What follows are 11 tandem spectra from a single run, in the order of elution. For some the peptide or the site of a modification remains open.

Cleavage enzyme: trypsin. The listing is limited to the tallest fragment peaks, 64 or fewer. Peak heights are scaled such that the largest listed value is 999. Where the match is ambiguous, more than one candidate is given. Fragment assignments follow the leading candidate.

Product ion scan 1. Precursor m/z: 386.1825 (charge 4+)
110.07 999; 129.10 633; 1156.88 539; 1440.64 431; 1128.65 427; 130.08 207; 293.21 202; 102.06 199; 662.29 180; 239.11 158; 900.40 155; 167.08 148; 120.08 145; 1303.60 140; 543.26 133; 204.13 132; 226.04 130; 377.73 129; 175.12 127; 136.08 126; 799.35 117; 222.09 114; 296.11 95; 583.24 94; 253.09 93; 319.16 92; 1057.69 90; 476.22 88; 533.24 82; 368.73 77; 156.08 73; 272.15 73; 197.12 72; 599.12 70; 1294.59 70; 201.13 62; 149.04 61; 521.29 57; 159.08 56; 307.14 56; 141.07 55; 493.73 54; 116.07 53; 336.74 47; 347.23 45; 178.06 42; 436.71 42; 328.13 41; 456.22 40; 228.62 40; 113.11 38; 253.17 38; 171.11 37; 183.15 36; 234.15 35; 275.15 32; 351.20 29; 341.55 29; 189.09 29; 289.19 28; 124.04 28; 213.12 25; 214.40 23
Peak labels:
| m/z | ion |
|---|---|
| 110.07 | immonium H |
| 120.08 | immonium F |
| 129.10 | y1-H2O |
| 204.13 | y2 |
| 228.62 | y4++ |
| 319.16 | y3 |
| 456.22 | y4 |
| 476.22 | internal GRFD |
| 543.26 | y5 |
| 900.40 | b8 |
| 1303.60 | y12 |
| 1440.64 | y13 |
Interpretation: THGRFDGEVSHDGK
Estimated confidence: very high
Calculated monoisotopic mass: 1540.7019 Da
Error: -0.6 ppm
Share of listed intensity explained: 39%
Measured neutral mass: 1540.701 Da

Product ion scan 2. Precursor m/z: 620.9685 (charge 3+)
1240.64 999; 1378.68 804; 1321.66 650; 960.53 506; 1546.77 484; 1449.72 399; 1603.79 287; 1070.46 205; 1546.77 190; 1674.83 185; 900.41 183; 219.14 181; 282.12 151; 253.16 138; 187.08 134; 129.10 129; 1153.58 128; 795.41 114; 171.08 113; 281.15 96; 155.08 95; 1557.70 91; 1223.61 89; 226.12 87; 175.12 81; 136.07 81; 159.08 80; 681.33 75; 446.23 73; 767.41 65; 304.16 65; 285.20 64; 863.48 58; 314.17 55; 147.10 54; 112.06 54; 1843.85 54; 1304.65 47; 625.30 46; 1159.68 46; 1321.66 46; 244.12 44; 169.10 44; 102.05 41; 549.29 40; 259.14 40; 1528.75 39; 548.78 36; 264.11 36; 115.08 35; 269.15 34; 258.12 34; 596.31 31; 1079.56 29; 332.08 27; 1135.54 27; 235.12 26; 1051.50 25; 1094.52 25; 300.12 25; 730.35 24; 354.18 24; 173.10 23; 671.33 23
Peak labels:
| m/z | ion |
|---|---|
| 102.05 | immonium E |
| 155.08 | internal GP |
| 159.08 | a2 |
| 169.10 | internal PA |
| 175.12 | y1 |
| 226.12 | internal AGP |
| 300.12 | internal P(+15.99)GE |
| 304.16 | y2 |
| 548.78 | y11++ |
| 681.33 | y15-NH3++ |
| 1153.58 | y12 |
| 1321.66 | y14 |
| 1378.68 | y15 |
| 1449.72 | y16 |
| 1546.77 | y17 |
| 1603.79 | y18 |
| 1674.83 | y19 |
Interpretation: GEAGPAGPAGPAGPRGSP(+15.99)GER
Estimated confidence: low
Measured neutral mass: 1859.884 Da

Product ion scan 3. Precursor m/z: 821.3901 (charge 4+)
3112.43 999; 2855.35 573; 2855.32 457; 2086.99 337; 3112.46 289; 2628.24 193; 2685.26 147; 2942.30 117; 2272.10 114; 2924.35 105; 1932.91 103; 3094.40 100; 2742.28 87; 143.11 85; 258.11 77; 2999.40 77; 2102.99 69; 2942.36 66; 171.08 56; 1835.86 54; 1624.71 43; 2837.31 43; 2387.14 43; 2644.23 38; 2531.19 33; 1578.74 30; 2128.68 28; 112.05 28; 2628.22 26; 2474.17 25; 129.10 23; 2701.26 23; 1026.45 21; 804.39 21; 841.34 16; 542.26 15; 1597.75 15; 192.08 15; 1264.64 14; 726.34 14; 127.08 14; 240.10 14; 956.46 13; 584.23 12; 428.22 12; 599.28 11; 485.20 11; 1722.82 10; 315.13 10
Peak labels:
| m/z | ion |
|---|---|
| 240.10 | internal P(+15.99)GS-H2O |
| 258.11 | internal P(+15.99)GS |
| 315.13 | internal QGE |
| 428.22 | internal TGRP(+15.99) |
| 485.20 | internal P(+15.99)GSP(+15.99)GG |
| 542.26 | internal PGSDGK |
| 1264.64 | y13 |
| 1722.82 | y18 |
| 1835.86 | y19 |
| 1932.91 | y20 |
| 2086.99 | y22 |
| 2272.10 | y24 |
| 2387.14 | y25 |
| 2474.17 | y26 |
| 2531.19 | y27 |
| 2628.24 | y28 |
| 2685.26 | y29 |
| 2742.28 | y30 |
| 2837.31 | y31-H2O |
| 2855.32 | y31 |
| 2924.35 | y32-H2O |
| 2942.36 | y32 |
| 2999.40 | y33 |
| 3094.40 | y34-H2O |
| 3112.43 | y34 |
Interpretation: GIP(+15.99)GSP(+15.99)GGPGSDGKPGPP(+15.99)GSQGETGRP(+15.99)GPP(+15.99)GSPGPR
Estimated confidence: very low
Close rivals: GIP(+15.99)GSP(+15.99)GGPGSDGKPGPP(+15.99)GSQGETGRP(+15.99)GPPGSP(+15.99)GPR - very low
Measured neutral mass: 3281.531 Da

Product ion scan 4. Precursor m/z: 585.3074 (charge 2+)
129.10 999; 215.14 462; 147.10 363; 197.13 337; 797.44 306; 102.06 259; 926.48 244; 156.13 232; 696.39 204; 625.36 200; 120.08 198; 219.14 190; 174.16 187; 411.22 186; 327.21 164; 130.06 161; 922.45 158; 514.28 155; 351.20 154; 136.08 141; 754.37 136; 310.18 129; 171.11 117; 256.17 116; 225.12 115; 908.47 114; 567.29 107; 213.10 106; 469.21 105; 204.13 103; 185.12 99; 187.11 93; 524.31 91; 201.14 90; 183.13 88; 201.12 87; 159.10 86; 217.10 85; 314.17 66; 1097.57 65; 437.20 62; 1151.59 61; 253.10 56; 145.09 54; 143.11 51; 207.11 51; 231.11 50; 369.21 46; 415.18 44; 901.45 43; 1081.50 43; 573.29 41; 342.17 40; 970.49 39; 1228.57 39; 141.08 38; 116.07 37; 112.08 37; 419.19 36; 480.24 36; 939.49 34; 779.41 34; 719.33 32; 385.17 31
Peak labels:
| m/z | ion |
|---|---|
| 102.06 | a1 |
| 136.08 | immonium Y |
| 215.14 | a2 |
| 225.12 | b2-H2O |
| 310.18 | y2 |
| 411.22 | y3 |
| 524.31 | y4 |
| 625.36 | y5 |
| 696.39 | y6 |
| 797.44 | y7 |
| 908.47 | y8-H2O |
| 926.48 | y8 |
Interpretation: ELETATLTYK via the M+1 peak
Estimated confidence: very high
Calculated monoisotopic mass: 1167.6023 Da
Share of listed intensity explained: 29%
Measured neutral mass: 1168.600 Da (M+1 peak)

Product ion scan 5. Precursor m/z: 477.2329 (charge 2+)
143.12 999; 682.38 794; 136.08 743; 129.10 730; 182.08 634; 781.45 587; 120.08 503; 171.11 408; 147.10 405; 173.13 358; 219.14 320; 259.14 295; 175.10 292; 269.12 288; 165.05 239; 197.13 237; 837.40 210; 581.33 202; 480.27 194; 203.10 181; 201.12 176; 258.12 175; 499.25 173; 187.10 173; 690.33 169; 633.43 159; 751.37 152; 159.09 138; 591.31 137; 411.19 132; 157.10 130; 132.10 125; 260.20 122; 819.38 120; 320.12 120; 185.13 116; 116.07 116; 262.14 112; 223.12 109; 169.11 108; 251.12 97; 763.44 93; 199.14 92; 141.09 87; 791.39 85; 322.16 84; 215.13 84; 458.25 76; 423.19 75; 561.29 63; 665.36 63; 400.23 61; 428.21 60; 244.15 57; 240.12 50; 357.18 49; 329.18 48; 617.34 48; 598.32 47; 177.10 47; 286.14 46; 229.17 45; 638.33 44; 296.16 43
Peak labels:
| m/z | ion |
|---|---|
| 136.08 | immonium Y |
| 182.08 | y1 |
| 185.13 | b2 |
| 269.12 | y2 |
| 296.16 | b3-NH3 |
| 411.19 | b4-NH3 |
| 428.21 | b4 |
| 499.25 | b5 |
| 598.32 | b6 |
Interpretation: ALQDAVSSY
Estimated confidence: high
Calculated monoisotopic mass: 952.4502 Da
Error: +1.1 ppm
Share of listed intensity explained: 17%
Measured neutral mass: 952.451 Da

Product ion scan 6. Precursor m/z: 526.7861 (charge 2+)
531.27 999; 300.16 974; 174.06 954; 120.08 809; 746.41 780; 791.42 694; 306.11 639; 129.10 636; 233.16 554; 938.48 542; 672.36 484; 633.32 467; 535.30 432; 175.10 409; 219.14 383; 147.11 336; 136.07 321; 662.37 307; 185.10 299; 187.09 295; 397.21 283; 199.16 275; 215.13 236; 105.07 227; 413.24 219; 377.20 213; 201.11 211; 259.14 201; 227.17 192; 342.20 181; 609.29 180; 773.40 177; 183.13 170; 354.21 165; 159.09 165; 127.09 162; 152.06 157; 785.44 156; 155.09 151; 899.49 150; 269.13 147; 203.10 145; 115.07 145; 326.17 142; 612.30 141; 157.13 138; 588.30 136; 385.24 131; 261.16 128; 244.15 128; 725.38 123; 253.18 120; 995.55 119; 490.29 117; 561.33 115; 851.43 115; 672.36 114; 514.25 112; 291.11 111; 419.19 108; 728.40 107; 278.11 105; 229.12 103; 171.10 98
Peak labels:
| m/z | ion |
|---|---|
| 120.08 | immonium F |
| 233.16 | a2 |
| 261.16 | b2 |
| 377.20 | y3 |
| 490.29 | y4 |
| 561.33 | y5 |
| 662.37 | y6 |
| 773.40 | y7-H2O |
| 791.42 | y7 |
| 938.48 | y8 |
Interpretation: IFETALTEK via the M+1 peak
Estimated confidence: very high
Calculated monoisotopic mass: 1050.5597 Da
Share of listed intensity explained: 20%
Measured neutral mass: 1051.558 Da (M+1 peak)

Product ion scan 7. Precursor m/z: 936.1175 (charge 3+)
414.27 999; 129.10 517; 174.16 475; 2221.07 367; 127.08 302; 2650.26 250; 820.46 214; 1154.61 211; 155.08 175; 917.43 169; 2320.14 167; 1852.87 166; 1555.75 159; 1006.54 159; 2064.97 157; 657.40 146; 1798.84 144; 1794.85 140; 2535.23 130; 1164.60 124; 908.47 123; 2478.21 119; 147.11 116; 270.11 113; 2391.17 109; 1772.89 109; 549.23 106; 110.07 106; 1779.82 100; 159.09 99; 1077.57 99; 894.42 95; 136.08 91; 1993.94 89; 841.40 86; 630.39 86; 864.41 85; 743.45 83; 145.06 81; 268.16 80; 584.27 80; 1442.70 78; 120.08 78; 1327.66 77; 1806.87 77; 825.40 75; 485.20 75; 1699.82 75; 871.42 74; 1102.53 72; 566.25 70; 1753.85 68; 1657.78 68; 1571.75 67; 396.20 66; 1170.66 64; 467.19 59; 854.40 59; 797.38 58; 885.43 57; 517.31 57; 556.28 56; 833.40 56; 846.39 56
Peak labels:
| m/z | ion |
|---|---|
| 110.07 | immonium H |
| 127.08 | a2 |
| 129.10 | y1-H2O |
| 136.08 | immonium Y |
| 145.06 | internal GS |
| 155.08 | b2 |
| 159.09 | immonium W |
| 270.11 | b3 |
| 414.27 | y4 |
| 467.19 | b6-H2O |
| 485.20 | b6 |
| 556.28 | a7 |
| 566.25 | b7-H2O |
| 584.27 | b7 |
| 657.40 | y7 |
| 820.46 | y8 |
| 864.41 | b11-H2O |
| 1006.54 | y9 |
| 1077.57 | y10 |
| 1102.53 | y21-NH3++ |
| 1164.60 | y11 |
| 1327.66 | y12 |
| 1442.70 | y13 |
| 1657.78 | y15 |
| 1794.85 | y16 |
| 1993.94 | y18 |
| 2064.97 | y19 |
| 2221.07 | y21 |
| 2320.14 | y22 |
| 2391.17 | y23 |
| 2478.21 | y24 |
| 2535.23 | y25 |
| 2650.26 | y26 |
Interpretation: GPN(+0.98)GSAVGVAAQHSQDYSAWYGSVPGLK via the M+2 peak
Estimated confidence: high
Calculated monoisotopic mass: 2803.3202 Da
Share of listed intensity explained: 62%
Measured neutral mass: 2805.331 Da (M+2 peak)

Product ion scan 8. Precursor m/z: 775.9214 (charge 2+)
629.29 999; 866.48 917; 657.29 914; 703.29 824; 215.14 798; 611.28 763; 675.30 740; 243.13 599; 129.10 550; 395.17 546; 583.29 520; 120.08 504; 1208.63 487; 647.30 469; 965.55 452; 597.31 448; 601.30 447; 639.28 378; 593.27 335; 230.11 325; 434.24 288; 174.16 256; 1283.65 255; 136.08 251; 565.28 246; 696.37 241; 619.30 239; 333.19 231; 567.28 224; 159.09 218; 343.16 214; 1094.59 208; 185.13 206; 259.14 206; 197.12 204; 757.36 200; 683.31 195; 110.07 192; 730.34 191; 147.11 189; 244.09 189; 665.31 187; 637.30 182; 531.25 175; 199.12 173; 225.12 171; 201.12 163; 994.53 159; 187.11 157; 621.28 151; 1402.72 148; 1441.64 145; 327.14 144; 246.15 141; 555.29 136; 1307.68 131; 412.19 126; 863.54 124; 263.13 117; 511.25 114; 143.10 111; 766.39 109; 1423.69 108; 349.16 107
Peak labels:
| m/z | ion |
|---|---|
| 136.08 | immonium Y |
| 147.11 | y1 |
| 159.09 | immonium W |
| 215.14 | a2 |
| 243.13 | b2 |
| 333.19 | y2 |
| 343.16 | internal VNE |
| 434.24 | y3 |
| 567.28 | b5-H2O |
| 597.31 | y4 |
| 696.37 | y5 |
| 866.48 | y7 |
| 965.55 | y8 |
| 1094.59 | y9 |
| 1208.63 | y10 |
Interpretation: ELVNEVGLVYTWK via the M+1 peak
Estimated confidence: very high
Calculated monoisotopic mass: 1548.8188 Da
Share of listed intensity explained: 29%
Measured neutral mass: 1549.828 Da (M+1 peak)

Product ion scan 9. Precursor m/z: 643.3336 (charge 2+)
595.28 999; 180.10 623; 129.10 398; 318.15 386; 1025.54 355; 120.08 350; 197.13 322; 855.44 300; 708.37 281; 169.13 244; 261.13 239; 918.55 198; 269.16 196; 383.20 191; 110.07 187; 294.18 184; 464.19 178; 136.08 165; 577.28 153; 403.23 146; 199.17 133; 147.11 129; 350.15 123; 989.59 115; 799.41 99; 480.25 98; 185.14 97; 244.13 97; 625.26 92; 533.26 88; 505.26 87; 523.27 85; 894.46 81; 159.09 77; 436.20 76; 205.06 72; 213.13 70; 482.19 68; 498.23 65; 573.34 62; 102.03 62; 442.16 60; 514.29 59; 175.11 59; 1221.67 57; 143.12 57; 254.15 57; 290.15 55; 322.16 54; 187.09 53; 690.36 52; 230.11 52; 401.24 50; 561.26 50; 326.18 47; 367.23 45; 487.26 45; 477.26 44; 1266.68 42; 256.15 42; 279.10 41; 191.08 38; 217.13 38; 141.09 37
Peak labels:
| m/z | ion |
|---|---|
| 110.07 | immonium H |
| 120.08 | immonium F |
| 197.13 | b2-CH4SO |
| 205.06 | internal M(+15.99)G |
| 254.15 | b3-CH4SO |
| 261.13 | b2 |
| 269.16 | y2 |
| 290.15 | a3 |
| 318.15 | b3 |
| 326.18 | y3 |
| 367.23 | b4-CH4SO |
| 383.20 | y4 |
| 464.19 | internal PDGGH |
| 498.23 | y5 |
| 577.28 | y6-H2O |
| 595.28 | y6 |
| 690.36 | y7-H2O |
| 708.37 | y7 |
| 855.44 | y8 |
| 1025.54 | y10 |
Interpretation: LM(+15.99)GLFLPDGGHL
Estimated confidence: very high
Calculated monoisotopic mass: 1284.6536 Da
Error: -0.8 ppm
Share of listed intensity explained: 50%
Measured neutral mass: 1284.653 Da

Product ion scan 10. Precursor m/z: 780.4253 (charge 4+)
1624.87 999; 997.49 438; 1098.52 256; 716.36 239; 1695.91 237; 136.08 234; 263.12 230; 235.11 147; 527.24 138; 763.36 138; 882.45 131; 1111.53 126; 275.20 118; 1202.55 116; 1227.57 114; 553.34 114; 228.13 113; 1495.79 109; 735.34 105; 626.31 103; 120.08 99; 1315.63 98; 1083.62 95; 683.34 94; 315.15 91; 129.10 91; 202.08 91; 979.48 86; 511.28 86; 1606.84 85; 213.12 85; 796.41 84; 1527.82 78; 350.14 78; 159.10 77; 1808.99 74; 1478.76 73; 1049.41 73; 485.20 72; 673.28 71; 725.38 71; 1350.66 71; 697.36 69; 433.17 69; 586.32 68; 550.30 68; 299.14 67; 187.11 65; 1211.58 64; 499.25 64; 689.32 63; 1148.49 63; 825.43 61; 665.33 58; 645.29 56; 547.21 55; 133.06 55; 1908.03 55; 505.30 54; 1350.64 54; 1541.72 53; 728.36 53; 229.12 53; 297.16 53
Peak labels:
| m/z | ion |
|---|---|
| 136.08 | immonium Y |
| 187.11 | y3-NH3++ |
| 297.16 | b3-H2O |
| 299.14 | internal PSN |
| 586.32 | b6 |
| 626.31 | internal PSNVEV |
| 1527.82 | y14 |
| 1624.87 | y15 |
| 1695.91 | y16 |
| 1808.99 | y17 |
Interpretation: LNSASIPSNVEVVIAPPAAYLDHAVSLN(+0.98)KK
Estimated confidence: low
Measured neutral mass: 3117.672 Da

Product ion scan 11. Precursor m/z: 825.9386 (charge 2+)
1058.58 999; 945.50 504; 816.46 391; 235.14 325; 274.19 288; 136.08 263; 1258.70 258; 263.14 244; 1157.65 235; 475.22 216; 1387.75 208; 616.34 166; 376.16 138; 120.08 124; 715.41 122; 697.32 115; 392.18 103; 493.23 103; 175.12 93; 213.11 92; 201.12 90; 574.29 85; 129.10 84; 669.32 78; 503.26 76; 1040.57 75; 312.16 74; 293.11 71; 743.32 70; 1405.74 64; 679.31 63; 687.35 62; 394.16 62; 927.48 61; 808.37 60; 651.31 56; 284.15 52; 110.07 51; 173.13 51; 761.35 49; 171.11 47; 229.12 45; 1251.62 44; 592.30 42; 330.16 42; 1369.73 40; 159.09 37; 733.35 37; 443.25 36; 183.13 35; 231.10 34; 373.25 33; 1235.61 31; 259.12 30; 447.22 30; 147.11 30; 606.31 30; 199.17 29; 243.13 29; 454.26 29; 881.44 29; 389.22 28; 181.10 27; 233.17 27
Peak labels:
| m/z | ion |
|---|---|
| 136.08 | immonium Y |
| 175.12 | y1 |
| 231.10 | internal ET |
| 235.14 | a2 |
| 243.13 | internal LE |
| 263.14 | b2 |
| 274.19 | y2 |
| 293.11 | internal YE |
| 312.16 | internal ETV-H2O |
| 330.16 | internal ETV |
| 389.22 | y3 |
| 392.18 | b3 |
| 394.16 | internal YET |
| 443.25 | internal ETVL |
| 475.22 | b4-H2O |
| 493.23 | b4 |
| 503.26 | y4 |
| 574.29 | b5-H2O |
| 592.30 | b5 |
| 616.34 | y5 |
| 715.41 | y6 |
| 816.46 | y7 |
| 927.48 | y8-H2O |
| 945.50 | y8 |
| 1040.57 | y9-H2O |
| 1058.58 | y9 |
| 1157.65 | y10 |
| 1258.70 | y11 |
| 1369.73 | y12-H2O |
| 1387.75 | y12 |
Interpretation: VYETVLETVINDVR via the M+1 peak
Estimated confidence: very high
Calculated monoisotopic mass: 1648.8672 Da
Share of listed intensity explained: 74%
Measured neutral mass: 1649.863 Da (M+1 peak)